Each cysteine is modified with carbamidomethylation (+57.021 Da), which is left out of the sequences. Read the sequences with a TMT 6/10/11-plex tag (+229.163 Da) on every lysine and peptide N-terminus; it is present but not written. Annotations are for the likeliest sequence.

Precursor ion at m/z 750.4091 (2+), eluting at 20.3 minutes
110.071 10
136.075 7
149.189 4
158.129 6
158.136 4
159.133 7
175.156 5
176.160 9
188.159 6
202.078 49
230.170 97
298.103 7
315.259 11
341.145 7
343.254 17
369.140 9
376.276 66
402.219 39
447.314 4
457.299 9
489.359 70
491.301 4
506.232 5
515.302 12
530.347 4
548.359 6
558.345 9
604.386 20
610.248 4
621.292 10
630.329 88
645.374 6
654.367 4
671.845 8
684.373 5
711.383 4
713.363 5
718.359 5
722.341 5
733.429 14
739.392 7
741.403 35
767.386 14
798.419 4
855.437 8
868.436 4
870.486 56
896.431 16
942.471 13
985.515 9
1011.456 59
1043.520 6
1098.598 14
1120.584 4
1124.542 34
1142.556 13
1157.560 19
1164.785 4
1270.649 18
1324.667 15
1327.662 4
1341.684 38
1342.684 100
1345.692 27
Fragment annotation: y(1) +K at 376.28, y(2) +L at 489.36, y(3) +D at 604.39, y(4) +E at 733.43, y(5) +H at 870.49, y(6) +D at 985.52, y(7) +L at 1098.60, b(2) +GD at 402.22, b(3) +L at 515.30, b(4) +D at 630.33, b(5) +H at 767.39, b(6) +E at 896.43, b(7) +D at 1011.46, b(7)^2 at 506.23, b(8) +L at 1124.54, a(5) at 739.39, a(6) at 868.44, precursor-H2O^2 at 741.40, imm(H) at 110.07, tag ion at 230.17
Likeliest peptide: GDLDHEDLK
Match probability: 0.99
Lower-ranked matches: -
Modified residues: only the fixed ones
Chemical formula: C59[13C]8H108N14[15N]2O22
Error: +0.2 ppm
Explained intensity: 57%
Bonds covered: 7 of 8
Measured neutral mass: 1498.804 Da
Order not fixed by the main ion series: G1-D2

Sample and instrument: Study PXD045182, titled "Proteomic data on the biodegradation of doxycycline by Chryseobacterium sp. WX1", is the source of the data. The analysed material came from Chryseobacterium sp. P567. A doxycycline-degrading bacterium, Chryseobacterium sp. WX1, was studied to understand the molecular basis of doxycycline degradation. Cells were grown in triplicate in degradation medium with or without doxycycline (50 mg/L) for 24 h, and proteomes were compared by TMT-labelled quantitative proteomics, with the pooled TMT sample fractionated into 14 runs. Recorded for this sample: strain: WX1; material: cells; time: 24 h; medium: doxycycline degradation medium. The sample was digested using trypsin. Note that the data were acquired on Orbitrap Exploris 480 with HCD fragmentation.